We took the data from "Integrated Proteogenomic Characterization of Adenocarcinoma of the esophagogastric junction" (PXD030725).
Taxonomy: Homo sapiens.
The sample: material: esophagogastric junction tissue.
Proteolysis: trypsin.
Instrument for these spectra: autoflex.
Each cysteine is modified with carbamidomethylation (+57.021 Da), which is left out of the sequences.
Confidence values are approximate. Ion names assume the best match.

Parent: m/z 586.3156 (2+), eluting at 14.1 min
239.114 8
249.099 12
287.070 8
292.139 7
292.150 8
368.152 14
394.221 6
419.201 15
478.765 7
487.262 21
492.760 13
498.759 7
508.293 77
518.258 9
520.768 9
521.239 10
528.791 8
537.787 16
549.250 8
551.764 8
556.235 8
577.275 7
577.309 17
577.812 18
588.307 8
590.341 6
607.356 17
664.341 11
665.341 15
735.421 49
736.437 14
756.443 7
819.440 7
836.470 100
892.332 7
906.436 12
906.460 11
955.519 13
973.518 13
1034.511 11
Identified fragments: 508.293: y4, 607.356: y5, 735.421: y6, 836.470: y7, 973.518: y8, 487.262: y8++, 537.787: y9++, 664.341: b6, 394.221: y3-NH3, 590.341: y5-NH3, 819.440: y7-NH3, 955.519: y8-H2O, 478.765: y8-NH3++, 528.791: y9-H2O++, 419.201: b4-H2O, 577.309: prec-H2O++, 577.812: prec-NH3++
Rank 1: PTHTQVPVHR
Posterior probability: 99%
Modifications: none | Elemental formula: C51H82N18O14 | Explained intensity: 64% | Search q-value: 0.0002 | Organism: Homo sapiens | Precursor neutral mass: 1170.617 Da | Peptide ends: one end was not made by the enzyme | Order not shown by the fragments: P7-R10